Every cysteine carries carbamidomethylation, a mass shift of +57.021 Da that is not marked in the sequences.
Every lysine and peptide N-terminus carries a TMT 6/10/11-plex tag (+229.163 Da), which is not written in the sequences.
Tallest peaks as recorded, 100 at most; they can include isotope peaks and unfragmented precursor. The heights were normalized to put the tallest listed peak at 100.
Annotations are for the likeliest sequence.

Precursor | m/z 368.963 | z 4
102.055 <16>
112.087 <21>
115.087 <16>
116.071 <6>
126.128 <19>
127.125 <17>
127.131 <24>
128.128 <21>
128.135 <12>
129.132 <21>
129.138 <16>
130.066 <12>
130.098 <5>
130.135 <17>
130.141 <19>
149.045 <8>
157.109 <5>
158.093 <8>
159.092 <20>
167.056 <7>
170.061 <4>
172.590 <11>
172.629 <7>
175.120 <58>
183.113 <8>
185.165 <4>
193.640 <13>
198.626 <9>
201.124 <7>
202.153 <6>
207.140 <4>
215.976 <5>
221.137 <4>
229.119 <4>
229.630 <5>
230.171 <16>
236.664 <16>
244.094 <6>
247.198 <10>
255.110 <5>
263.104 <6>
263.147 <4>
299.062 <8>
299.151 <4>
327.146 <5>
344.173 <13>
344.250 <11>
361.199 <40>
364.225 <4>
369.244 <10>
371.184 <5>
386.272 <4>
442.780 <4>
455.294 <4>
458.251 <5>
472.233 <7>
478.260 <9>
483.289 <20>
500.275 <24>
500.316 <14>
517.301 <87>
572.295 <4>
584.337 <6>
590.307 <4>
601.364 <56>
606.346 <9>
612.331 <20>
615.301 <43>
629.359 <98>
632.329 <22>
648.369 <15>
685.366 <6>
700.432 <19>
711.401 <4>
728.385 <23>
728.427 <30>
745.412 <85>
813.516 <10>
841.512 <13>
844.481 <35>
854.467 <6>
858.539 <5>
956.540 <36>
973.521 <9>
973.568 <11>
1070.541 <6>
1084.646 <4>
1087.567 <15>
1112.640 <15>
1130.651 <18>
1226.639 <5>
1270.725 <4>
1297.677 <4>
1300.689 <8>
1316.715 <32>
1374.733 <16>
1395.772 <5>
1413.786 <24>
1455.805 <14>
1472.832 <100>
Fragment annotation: y1 +R (175.120) | y2 +W (361.199) | y3 +R (517.301) | y4 +D (632.329) | y5 +L (745.412) | y6 +V (844.481) | y7 +E (973.521) | y8 +N (1087.567) | b1 +R (386.272) | b1^2+ (193.640) | b2 +N (500.316) | b3 +E (629.359) | b4 +V (728.427) | b5 +L (841.512) | b6 +D (956.540) | b7 +R (1112.640) | y1-H2O (157.109) | y1-NH3 (158.093) | y2-NH3 (344.173) | y2-NH3^2+ (172.590) | y3-NH3 (500.275) | y4-NH3 (615.301) | y5-NH3 (728.385) | y7-H2O^2+ (478.260) | y8-NH3 (1070.541) | b2-NH3 (483.289) | b3-NH3 (612.331) | b4-NH3 (711.401) | a3 (601.364) | a4 (700.432) | a5 (813.516) | a7 (1084.646) | p (1472.832) | int. EV-CO (201.124) | int. EV (229.119) | int. NE (244.094) | Imm-E (102.055) | Imm-R-NH3 (112.087) | Imm-W (159.092) | intact tag (230.171) | tag reporter (126.128) | tag reporter (127.125) | tag reporter (127.131) | tag reporter (128.128) | tag reporter (128.135) | tag reporter (129.132) | tag reporter (129.138) | tag reporter (130.135) | tag reporter (130.141)
Call: RNEVLDRWR [very strong, 99%]
Mods: only the fixed ones | Cleavages seen: 8 of 8 | Order not fixed by the main ion series: none

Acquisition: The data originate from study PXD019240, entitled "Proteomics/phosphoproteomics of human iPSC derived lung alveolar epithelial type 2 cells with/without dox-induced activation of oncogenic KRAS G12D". Organism: Homo sapiens. Sample details: strain: iPSC line with NKX2-1 GFP and SFTPC tdTomato reporters; material: iPSC-derived alveolar epithelial type 2 cells; genotype: doxycycline-inducible KRAS G12D in AAVS1; extract: whole proteome; tmt mix: doxycycline vs vehicle. Digested with trypsin. Mass spectrometer used: Q Exactive HF-X. Note that fragments of known charge are reported as if singly charged.